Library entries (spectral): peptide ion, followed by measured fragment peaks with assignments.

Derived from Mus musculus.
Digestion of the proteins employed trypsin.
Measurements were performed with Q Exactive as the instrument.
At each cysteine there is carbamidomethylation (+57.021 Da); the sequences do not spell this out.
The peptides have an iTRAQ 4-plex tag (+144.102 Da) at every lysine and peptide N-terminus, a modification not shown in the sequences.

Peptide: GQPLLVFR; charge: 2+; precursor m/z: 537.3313
- 120.081;12 imm F
- 145.108;14 tag ion
- 158.093;11 y1-NH3
- 159.092;19
- 174.135;19 a1
- 175.119;61 y1
- 183.149;10 internal PL-CO
- 202.130;46 b1
- 211.144;16 internal PL
- 273.204;19
- 276.150;11
- 291.215;18
- 301.199;26
- 302.194;25 a2
- 305.161;14 y2-NH3
- 322.188;8 y2
- 324.228;16 internal PLL
- 330.190;31 b2
- 372.236;36
- 390.237;8
- 397.223;8
- 421.256;9 y3
- 423.296;8 internal PLLV
- 475.212;9
- 509.310;8
- 528.821;13 precursor-NH3^2
- 534.340;11 y4
- 540.327;22 b4
- 582.374;23
- 647.425;11 y5
- 653.412;22 b5
- 685.350;8
- 702.376;47
- 744.477;100 y6
- 773.413;26
- 872.476;8
- 872.542;10 y7
- 912.538;8
- 929.503;40
- 929.560;51
Probability: 0.99

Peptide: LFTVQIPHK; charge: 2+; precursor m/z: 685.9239
- 110.071;15 imm H
- 120.080;6 imm F
- 136.076;11
- 145.108;32 tag ion
- 163.119;8
- 175.119;16
- 228.134;5 internal VQ
- 228.182;5
- 230.197;9 a1
- 235.119;9 internal PH
- 251.150;4
- 258.193;23 b1
- 259.152;4
- 291.215;60 y1
- 308.173;8
- 341.018;8
- 342.017;5
- 359.028;6
- 360.029;7
- 405.262;7 b2
- 407.204;7
- 428.274;28 y2
- 438.256;6
- 462.283;5
- 488.299;28 b3-H2O
- 506.309;16 b3
- 525.326;100 y3
- 554.239;6
- 572.315;9
- 587.368;12 b4-H2O
- 605.380;12 b4
- 621.337;5
- 622.404;5
- 638.412;8 y4
- 733.437;26 b5
- 749.443;4 y5-NH3
- 846.519;4 b6
- 972.619;5
- 1113.652;6 y8
- 1226.737;4
Probability: 0.99